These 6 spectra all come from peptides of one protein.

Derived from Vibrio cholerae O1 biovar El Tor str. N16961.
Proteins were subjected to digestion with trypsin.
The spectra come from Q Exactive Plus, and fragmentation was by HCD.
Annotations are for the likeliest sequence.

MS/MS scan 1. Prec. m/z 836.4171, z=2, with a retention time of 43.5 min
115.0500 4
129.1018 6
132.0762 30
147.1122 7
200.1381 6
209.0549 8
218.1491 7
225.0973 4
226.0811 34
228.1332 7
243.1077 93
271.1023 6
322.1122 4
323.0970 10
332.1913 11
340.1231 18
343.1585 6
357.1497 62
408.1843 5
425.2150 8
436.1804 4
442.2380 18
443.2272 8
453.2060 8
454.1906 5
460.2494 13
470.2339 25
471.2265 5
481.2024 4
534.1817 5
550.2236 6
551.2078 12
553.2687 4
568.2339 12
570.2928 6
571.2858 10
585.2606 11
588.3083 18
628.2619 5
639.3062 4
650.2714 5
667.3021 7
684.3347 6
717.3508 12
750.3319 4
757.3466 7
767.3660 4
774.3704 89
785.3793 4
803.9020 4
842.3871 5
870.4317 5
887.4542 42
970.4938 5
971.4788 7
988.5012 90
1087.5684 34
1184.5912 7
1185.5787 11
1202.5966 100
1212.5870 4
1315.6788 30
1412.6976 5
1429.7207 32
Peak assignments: 147.1122 y1 +K, 218.1491 y2 +A, 332.1913 y3 +N, 460.2494 y4 +Q, 588.3083 y5 +Q, 717.3508 y6 +E, 774.3704 y7 +G, 887.4542 y8 +L, 988.5012 y9 +T, 1087.5684 y10 +V, 1202.5966 y11 +D, 1315.6788 y12 +I, 1429.7207 y13 +N, 243.1077 b2 +NQ, 357.1497 b3 +N, 470.2339 b4 +I, 585.2606 b5 +D, 684.3347 b6 +V, 785.3793 b7 +T, 1212.5870 b11, 129.1018 y1-H2O, 200.1381 y2-H2O, 442.2380 y4-H2O, 443.2272 y4-NH3, 571.2858 y5-NH3, 757.3466 y7-NH3, 870.4317 y8-NH3, 970.4938 y9-H2O, 971.4788 y9-NH3, 1184.5912 y11-H2O, 1185.5787 y11-NH3, 1412.6976 y13-NH3, 225.0973 b2-H2O, 226.0811 b2-NH3, 340.1231 b3-NH3, 453.2060 b4-NH3, 568.2339 b5-NH3, 667.3021 b6-NH3, 767.3660 b7-H2O, 228.1332 int NI, 343.1585 int NID
First choice: NQNIDVTLGEQQNAK, 99%

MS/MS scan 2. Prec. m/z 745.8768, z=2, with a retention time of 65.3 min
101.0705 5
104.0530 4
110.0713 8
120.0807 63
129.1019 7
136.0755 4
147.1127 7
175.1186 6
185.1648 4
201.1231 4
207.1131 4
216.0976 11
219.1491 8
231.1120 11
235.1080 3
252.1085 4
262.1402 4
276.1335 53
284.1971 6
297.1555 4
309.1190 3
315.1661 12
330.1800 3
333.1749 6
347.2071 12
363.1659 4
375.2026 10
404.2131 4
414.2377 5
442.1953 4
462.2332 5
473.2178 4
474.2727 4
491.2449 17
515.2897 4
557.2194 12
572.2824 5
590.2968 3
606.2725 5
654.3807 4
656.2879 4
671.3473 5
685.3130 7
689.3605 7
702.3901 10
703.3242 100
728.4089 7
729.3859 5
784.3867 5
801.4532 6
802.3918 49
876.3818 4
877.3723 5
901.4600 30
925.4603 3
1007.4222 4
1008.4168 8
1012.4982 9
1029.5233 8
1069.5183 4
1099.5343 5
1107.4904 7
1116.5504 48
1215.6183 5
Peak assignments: 147.1127 y1 +K, 262.1402 y2 +D, 333.1749 y3 +A, 404.2131 y4 +A, 491.2449 y5 +S, 606.2725 y6 +D, 703.3242 y7 +P, 802.3918 y8 +V, 901.4600 y9 +V, 1029.5233 y10 +Q, 1116.5504 y11 +S, 1215.6183 y12 +V, 276.1335 b3 +GAF, 375.2026 b4 +V, 462.2332 b5 +S, 590.2968 b6 +Q, 689.3605 b7 +V, 129.1019 y1-H2O, 315.1661 y3-H2O, 685.3130 y7-H2O, 784.3867 y8-H2O, 1012.4982 y10-NH3, 1099.5343 y11-NH3, 572.2824 b6-H2O, 671.3473 b7-H2O, 101.0705 a2, 347.2071 a4, 216.0976 int SQ, 442.1953 int PDSAA, 557.2194 int PDSAAD, 120.0807 immonium F
First choice: GAFVSQVVPDSAADK, 99%

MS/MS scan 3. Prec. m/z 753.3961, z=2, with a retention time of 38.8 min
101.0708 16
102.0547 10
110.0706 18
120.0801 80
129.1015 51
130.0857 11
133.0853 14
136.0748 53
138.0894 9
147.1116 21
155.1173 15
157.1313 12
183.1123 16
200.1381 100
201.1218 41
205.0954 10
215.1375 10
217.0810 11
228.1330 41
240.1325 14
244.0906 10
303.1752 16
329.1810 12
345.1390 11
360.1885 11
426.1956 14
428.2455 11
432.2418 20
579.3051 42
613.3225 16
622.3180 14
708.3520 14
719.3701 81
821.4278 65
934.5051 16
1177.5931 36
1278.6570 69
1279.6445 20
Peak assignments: 147.1116 y1 +K, 432.2418 y4 +GEV, 579.3051 y5 +F, 708.3520 y6 +E, 821.4278 y7 +L, 934.5051 y8 +I, 1177.5931 y10 +DQ, 1278.6570 y11 +T, 228.1330 b2 +NL, 329.1810 b3 +T, 129.1015 y1-H2O, 130.0857 y1-NH3, 426.1956 b4-H2O, 200.1381 a2, 205.0954 int FG, 215.1375 int LT, 217.0810 int TD, 244.0906 int DQ, 345.1390 int TDQ, 101.0708 immonium Q, 102.0547 immonium E, 120.0801 immonium F
First choice: NLTDQILEFGEVK, 99%

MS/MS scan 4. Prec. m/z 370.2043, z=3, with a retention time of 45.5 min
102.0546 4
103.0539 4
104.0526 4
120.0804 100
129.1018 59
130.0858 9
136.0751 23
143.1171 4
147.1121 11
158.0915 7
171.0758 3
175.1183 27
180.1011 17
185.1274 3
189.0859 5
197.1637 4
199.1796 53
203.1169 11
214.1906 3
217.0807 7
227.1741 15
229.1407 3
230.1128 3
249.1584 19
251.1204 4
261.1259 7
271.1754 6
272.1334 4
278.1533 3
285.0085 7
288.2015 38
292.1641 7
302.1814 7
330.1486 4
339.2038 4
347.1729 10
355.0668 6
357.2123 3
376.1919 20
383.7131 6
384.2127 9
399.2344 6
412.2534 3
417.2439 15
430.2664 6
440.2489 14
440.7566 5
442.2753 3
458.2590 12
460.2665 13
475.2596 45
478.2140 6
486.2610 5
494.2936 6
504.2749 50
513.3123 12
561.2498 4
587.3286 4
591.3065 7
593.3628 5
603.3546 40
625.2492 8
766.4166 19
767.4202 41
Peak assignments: 175.1183 y1 +R, 288.2015 y2 +L, 417.2439 y3 +E, 504.2749 y4 +S, 357.2123 b3 +KID, 458.2590 b4 +T, 158.0915 y1-NH3, 271.1754 y2-NH3, 399.2344 y3-H2O, 486.2610 y4-H2O, 339.2038 b3-H2O, 440.2489 b4-H2O, 214.1906 a2, 430.2664 a4, 102.0546 immonium E, 120.0804 immonium F
First choice: KIDTFSELR, 99%

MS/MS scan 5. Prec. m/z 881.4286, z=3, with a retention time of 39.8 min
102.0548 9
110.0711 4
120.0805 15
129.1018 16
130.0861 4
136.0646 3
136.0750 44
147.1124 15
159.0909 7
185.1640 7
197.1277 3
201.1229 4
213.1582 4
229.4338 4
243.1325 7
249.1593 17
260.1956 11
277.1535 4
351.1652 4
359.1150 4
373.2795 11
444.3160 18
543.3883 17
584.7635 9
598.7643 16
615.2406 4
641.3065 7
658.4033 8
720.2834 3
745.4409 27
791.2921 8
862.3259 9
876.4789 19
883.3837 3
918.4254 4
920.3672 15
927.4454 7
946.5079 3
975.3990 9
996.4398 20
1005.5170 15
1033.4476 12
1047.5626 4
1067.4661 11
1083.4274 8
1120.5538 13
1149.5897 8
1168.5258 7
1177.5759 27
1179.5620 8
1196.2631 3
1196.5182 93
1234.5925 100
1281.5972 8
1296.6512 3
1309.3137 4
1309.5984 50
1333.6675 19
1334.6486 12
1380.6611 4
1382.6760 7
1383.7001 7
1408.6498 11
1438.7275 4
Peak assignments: 147.1124 y1 +K, 260.1956 y2 +L, 373.2795 y3 +L, 444.3160 y4 +A, 543.3883 y5 +V, 658.4033 y6 +D, 745.4409 y7 +S, 876.4789 y8 +M, 1005.5170 y9 +E, 1120.5538 y10 +D, 1177.5759 y11 +G, 1234.5925 y12 +G, 1333.6675 y13 +V, 277.1535 b2 +LY, 996.4398 b8, 1067.4661 b9 +A, 1196.5182 b10 +E, 598.7643 b10^2, 1309.5984 b11 +L, 1408.6498 b12 +V, 129.1018 y1-H2O, 130.0861 y1-NH3, 249.1593 a2, 1168.5258 a10, 1281.5972 a11, 185.1640 int LV-CO, 213.1582 int LV, 243.1325 int EL, 102.0548 immonium E, 120.0805 immonium F, 136.0750 immonium Y
First choice: LYDGREFDAELVGGDEMSDVALLK, 99%

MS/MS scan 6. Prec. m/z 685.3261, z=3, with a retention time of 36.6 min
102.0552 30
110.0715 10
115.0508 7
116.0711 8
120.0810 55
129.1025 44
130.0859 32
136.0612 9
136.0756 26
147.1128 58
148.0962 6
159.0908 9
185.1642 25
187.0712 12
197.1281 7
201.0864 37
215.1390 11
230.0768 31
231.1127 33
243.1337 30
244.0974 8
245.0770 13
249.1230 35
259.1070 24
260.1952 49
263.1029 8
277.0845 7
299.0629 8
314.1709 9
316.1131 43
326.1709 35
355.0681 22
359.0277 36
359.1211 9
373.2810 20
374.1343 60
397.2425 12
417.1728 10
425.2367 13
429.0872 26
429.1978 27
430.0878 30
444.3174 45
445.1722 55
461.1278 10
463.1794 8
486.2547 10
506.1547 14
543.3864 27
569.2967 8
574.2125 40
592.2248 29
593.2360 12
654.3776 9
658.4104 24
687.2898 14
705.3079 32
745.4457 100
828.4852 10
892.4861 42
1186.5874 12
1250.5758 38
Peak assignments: 147.1128 y1 +K, 260.1952 y2 +L, 373.2810 y3 +L, 444.3174 y4 +A, 543.3864 y5 +V, 658.4104 y6 +D, 745.4457 y7 +S, 892.4861 y8 +M(ox), 463.1794 b4, 592.2248 b5 +E, 705.3079 b6 +L, 129.1025 y1-H2O, 130.0859 y1-NH3, 828.4852 y8-CH4SO, 1186.5874 y12-CH4SO, 259.1070 b2-H2O, 374.1343 b3-H2O, 445.1722 b4-H2O, 574.2125 b5-H2O, 102.0552 a1, 249.1230 a2, 115.0508 int GG, 187.0712 int DA, 201.0864 int AE, 215.1390 int EL-CO, 230.0768 int GGD, 243.1337 int EL, 245.0770 int DE, 263.1029 int FD, 277.0845 int EM(ox), 314.1709 int AEL, 316.1131 int DAE, 359.1211 int GGDE, 429.1978 int DAEL, 120.0810 immonium F
First choice: EFDAELVGGDEM(ox)SDVALLK, 99%

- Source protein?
  peptidase Do (VC_0566, Q9KUF5).

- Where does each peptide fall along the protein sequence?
  LYDGREFDAELVGGDEMSDVALLK (122-145), EFDAELVGGDEMSDVALLK (127-145), NLTDQILEFGEVK (254-266), GAFVSQVVPDSAADK (292-306), KIDTFSELR (322-330), NQNIDVTLGEQQNAK (352-366).

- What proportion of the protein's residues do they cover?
  The protein has 456 residues and they cover 76 of them (17%).